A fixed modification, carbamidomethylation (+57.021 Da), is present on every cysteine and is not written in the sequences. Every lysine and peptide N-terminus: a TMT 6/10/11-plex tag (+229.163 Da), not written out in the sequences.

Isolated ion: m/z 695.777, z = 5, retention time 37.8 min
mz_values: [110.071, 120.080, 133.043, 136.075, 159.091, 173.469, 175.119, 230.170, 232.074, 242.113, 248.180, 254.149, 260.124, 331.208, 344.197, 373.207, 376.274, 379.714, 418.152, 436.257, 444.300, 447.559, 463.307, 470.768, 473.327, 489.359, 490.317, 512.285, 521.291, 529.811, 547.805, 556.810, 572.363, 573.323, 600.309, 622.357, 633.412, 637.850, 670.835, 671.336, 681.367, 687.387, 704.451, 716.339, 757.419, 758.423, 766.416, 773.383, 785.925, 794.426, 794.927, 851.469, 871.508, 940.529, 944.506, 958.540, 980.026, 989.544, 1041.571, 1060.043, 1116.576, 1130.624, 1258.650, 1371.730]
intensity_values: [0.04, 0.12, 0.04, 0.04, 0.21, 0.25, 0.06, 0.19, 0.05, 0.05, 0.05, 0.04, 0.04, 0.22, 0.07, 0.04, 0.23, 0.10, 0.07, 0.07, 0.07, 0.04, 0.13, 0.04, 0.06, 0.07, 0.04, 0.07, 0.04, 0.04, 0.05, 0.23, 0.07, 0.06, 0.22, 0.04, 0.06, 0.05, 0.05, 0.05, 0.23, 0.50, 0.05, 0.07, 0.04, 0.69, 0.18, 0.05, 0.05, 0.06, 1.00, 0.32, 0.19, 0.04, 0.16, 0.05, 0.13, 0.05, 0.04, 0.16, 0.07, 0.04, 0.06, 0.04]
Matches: {"TLQDAISTALLCAWLGGLSESTKPGDVGR": 0.99}
Modified residues: only the fixed ones
Cleavages seen: 21 of 28
Protein: Putative sequence-specific DNA binding protein (CTHT_0052830, G0SDS6)
Residues: 96-124
Protein's organism: Chaetomium thermophilum
Measured neutral mass: 3473.849 Da
Stretches of unproven order: T1-L2, T8-A9, G17-L18, T22-K23, P24-D26, V27-G28
Peak assignments: imm. C(cam) 133.043; imm. W 159.091; y1+ 175.119; whole tag 230.170; internal CA 232.074; internal STA-H2O 242.113; internal STA 260.124; y3+ 331.208; internal AIST 373.207; internal CAW 418.152; b2+ 444.300; y8++ 529.811; b3+ 572.363; y9++ 573.323; y6+ 600.309; y10++ 637.850; y11++ 681.367; b4+ 687.387; b5+ 758.423; y13++ 766.416; y14-H2O++ 785.925; y14++ 794.927; y15++ 851.469; b6+ 871.508; b7-H2O+ 940.529; y16++ 944.506; b7+ 958.540; y17++ 980.026; b8-H2O+ 1041.571; y18++ 1060.043; y19++ 1116.576; b9+ 1130.624

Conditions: The biological source of the sample is Thermochaetoides thermophila. Sample details: strain: CGMCC 3.17990; material: mycelium; medium: CCM medium; time: 3 days growth; temperature: 30, 50 and 55 °C mixed in one TMT set; fraction: 9. The digestion used trypsin. Precursors were fragmented using HCD; instrument: Q Exactive Plus.